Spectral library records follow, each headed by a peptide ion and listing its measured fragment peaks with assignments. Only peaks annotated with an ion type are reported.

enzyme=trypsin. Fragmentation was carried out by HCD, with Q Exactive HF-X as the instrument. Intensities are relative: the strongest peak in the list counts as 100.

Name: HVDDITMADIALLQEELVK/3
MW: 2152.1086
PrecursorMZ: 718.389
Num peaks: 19
104.05 29 immonium M
129.10 19 y_1-H2O+
147.11 38 y_1+
246.18 17 y_2+
318.12 16 int. MAD
397.68 25 b_7-H2O++
442.21 22 b_8++
488.31 19 y_4+
499.72 16 b_9++
556.27 20 b_10++
580.28 24 b_5+
617.36 24 y_5+
663.32 23 b_6-H2O+
681.33 29 b_6+
745.42 43 y_6+
858.50 60 y_7+
971.58 29 y_8+
998.44 100 b_9+
1182.55 33 b_11+
Match probability: 99%

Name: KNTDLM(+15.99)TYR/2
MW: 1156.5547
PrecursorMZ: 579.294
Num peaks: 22
101.11 13 a_1+
136.08 11 immonium Y
175.12 34 y_1+
226.12 27 b_2-NH3+
243.15 21 b_2+
439.24 12 y_3+
459.22 14 b_4+
522.27 9 y_4-CH4SO+
547.29 100 prec-CH4SO++
570.29 27 prec-H2O++
570.78 67 prec-NH3++
586.27 8 y_4+
635.36 21 y_5-CH4SO+
699.36 27 y_5+
750.39 14 y_6-CH4SO+
814.39 13 y_6+
851.44 38 y_7-CH4SO+
915.43 44 y_7+
965.48 60 y_8-CH4SO+
1011.47 8 y_8-H2O+
1012.46 9 y_8-NH3+
1029.48 70 y_8+
Match probability: 99%

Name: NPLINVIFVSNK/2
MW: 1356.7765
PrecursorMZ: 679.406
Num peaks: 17
120.08 31 immonium F
129.10 23 y_1-H2O+
184.11 28 a_2+
212.11 54 b_2+
261.16 30 y_2+
307.18 22 b_3-H2O+
308.16 53 b_3-NH3+
325.19 100 b_3+
348.19 49 y_3+
438.28 20 b_4+
594.33 45 y_5+
622.39 20 y_11++
707.42 44 y_6+
806.49 25 y_7+
920.53 84 y_8+
1033.62 64 y_9+
1146.70 15 y_10+
Match probability: 99%